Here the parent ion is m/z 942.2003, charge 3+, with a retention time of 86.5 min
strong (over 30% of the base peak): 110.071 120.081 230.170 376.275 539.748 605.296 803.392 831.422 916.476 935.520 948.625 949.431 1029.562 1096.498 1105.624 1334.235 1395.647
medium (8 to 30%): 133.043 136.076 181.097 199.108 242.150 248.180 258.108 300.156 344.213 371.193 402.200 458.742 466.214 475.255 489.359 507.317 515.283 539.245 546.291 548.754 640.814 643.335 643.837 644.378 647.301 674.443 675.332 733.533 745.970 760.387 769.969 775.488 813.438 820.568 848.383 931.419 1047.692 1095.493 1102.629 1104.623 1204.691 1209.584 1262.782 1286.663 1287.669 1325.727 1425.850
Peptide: (tmt)-NMAEQIIQEIYSQVQSK(tmt)K(tmt)
Confidence in the match: 0.99
Chemical formula: C116[13C]12H213N28[15N]3O37S
Error: +0.6 ppm
Share of listed intensity explained: 39%
Bond coverage: 15 of 17
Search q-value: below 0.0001
From protein: Transketolase (Tkt, P40142)
Position in protein: 265-282
Precursor neutral mass: 2823.579 Da
Fragment annotation: {"y1": 376.275, "y2": 733.533, "y3": 820.568, "y4": 948.625, "y5": 1047.692, "y7": 1262.782, "y8": 1425.850, "y9^2": 769.969, "b1": 344.213, "b2": 475.255, "b3": 546.291, "b4": 675.332, "b5": 803.392, "b6": 916.476, "b7": 1029.562, "b9": 1286.663, "internal-EQI": 371.193, "Imm-Y": 136.076, "cleaved tag": 230.170, "b9+i": 1287.669}

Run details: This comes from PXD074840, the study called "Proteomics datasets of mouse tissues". The sample was taken from Mus musculus. Conditions of this sample: strain: C57BL/6N; sex: male and female mixed in TMT set. Proteins were cut into peptides with trypsin. Which instrument and fragmentation? Orbitrap Exploris 240 and HCD.